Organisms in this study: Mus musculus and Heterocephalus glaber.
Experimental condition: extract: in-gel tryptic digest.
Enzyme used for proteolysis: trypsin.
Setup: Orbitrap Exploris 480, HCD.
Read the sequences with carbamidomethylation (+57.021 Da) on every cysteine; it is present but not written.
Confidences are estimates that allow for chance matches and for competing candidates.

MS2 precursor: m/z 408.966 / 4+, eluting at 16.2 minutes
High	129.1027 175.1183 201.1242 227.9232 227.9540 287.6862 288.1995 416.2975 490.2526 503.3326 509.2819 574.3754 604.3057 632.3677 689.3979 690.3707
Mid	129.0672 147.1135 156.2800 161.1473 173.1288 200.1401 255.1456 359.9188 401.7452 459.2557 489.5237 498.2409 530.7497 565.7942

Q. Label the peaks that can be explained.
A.
mz,ion
175.1183,y(1) +R
288.1995,y(2) +I
416.2975,y(3) +K
503.3326,y(4) +S
574.3754,y(5) +A
287.6862,y(5)++
689.3979,y(6) +D
401.7452,y(7)++ +L
459.2557,y(8)++ +D
200.1401,y(3)-NH3++

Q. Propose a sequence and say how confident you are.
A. TM[Oxidation]KHTTDLDASKIR
Posterior probability: 99%